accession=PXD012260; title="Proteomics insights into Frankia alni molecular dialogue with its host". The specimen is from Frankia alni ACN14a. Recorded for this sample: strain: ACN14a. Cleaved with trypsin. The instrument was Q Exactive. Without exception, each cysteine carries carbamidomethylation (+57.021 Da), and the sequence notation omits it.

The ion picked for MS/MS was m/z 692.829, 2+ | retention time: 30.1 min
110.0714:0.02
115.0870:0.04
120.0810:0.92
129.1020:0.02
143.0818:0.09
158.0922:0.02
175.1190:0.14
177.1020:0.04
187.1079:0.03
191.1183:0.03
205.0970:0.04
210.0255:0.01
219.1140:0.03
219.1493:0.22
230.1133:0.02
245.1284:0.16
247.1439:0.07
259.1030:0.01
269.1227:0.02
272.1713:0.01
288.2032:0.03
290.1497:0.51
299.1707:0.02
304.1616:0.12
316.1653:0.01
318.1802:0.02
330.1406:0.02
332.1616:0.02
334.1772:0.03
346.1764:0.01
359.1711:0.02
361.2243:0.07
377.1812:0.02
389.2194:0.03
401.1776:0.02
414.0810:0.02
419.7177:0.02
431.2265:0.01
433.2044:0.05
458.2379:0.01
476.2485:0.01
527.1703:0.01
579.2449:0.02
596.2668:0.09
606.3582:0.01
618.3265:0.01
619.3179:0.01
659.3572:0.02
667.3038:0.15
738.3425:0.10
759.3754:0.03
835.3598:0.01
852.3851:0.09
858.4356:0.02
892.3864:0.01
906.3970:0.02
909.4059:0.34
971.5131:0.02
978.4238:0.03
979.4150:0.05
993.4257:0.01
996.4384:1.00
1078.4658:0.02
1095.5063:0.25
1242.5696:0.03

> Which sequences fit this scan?
AAFVSGNAAYEER (99%)

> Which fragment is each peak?
a2 at 115.0870, imm F at 120.0810, b2 at 143.0818, y1-NH3 at 158.0922, y1 at 175.1190, internal VS at 187.1079, internal AF-CO at 191.1183, internal AF at 219.1140, internal FV-CO at 219.1493, internal FV at 247.1439, internal SGN at 259.1030, b3 at 290.1497, y2 at 304.1616, internal FVS-H2O at 316.1653, internal AFV at 318.1802, internal SGNA at 330.1406, internal FVS at 334.1772, a4 at 361.2243, b4 at 389.2194, y3 at 433.2044, b5-H2O at 458.2379, b5 at 476.2485, y4-NH3 at 579.2449, y4 at 596.2668, y5 at 667.3038, y6 at 738.3425, y7-NH3 at 835.3598, y7 at 852.3851, y8-NH3 at 892.3864, y8 at 909.4059, y9-H2O at 978.4238, y9-NH3 at 979.4150, y9 at 996.4384, y10 at 1095.5063, y11 at 1242.5696

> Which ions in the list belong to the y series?
y1, y2, y3, y4, y5, y6, y7, y8, y9, y10 and y11.

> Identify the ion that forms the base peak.
m/z 996.4384: y9, the last 9 residues (SGNAAYEER), charge 1+.